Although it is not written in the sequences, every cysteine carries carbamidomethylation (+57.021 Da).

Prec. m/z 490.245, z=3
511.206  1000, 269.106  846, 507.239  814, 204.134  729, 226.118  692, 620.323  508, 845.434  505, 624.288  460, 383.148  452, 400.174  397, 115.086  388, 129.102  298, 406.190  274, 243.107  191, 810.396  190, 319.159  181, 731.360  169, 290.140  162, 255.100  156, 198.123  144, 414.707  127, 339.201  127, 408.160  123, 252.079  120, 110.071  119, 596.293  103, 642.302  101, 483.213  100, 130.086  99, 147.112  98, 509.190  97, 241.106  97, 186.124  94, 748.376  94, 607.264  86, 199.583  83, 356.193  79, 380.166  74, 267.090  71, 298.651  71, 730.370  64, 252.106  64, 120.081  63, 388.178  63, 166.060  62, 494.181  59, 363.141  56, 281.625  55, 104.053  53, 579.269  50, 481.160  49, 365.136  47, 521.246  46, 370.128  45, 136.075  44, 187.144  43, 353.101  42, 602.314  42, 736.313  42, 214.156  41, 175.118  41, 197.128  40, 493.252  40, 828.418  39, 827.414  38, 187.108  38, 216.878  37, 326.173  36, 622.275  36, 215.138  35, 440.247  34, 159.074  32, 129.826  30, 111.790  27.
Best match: MHNQIPQITSDGK
Posterior probability: 0.99
Could also be: nothing close
Modified residues: none
Intensity explained: 77%
Bonds covered: 11 of 12
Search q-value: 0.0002
Precursor neutral mass: 1467.713 Da
Order taken from the database: M1-H2
Identified fragments: 147.11 -> y1, 204.13 -> y2, 319.16 -> y3, 406.19 -> y4, 507.24 -> y5, 620.32 -> y6, 748.38 -> y7, 845.43 -> y8, 269.11 -> b2, 383.15 -> b3, 511.21 -> b4, 624.29 -> b5, 129.10 -> y1-H2O, 130.09 -> y1-NH3, 186.12 -> y2-H2O, 187.11 -> y2-NH3, 388.18 -> y4-H2O, 602.31 -> y6-H2O, 730.37 -> y7-H2O, 731.36 -> y7-NH3, 827.41 -> y8-H2O, 414.71 -> y8-NH3++, 365.14 -> b3-H2O, 494.18 -> b4-NH3, 607.26 -> b5-NH3, 483.21 -> a4, 596.29 -> a5, 187.14 -> internal IT-CO, 197.13 -> internal IT-H2O, 198.12 -> internal PQ-CO, 215.14 -> internal IT, 226.12 -> internal PQ, 243.11 -> internal NQ, 252.11 -> internal HN, 339.20 -> internal QIP, 356.19 -> internal NQI, 380.17 -> internal HNQ, 440.25 -> internal PQIT, 493.25 -> internal HNQI, 642.30 -> internal PQITSD, 104.05 -> imm M, 110.07 -> imm H, 828.42 -> y8-H2O isotope

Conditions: The specimen is from Rattus norvegicus. The sample: material: bone marrow mesenchymal stem cells (lysate); pull-down: anti-IPO7 antibody; extract: immunoprecipitate. The protein sample was treated with trypsin for digestion. The peptides were measured on Q Exactive. Processing: isotope clusters collapsed and converted to charge 1; other peaks left as measured.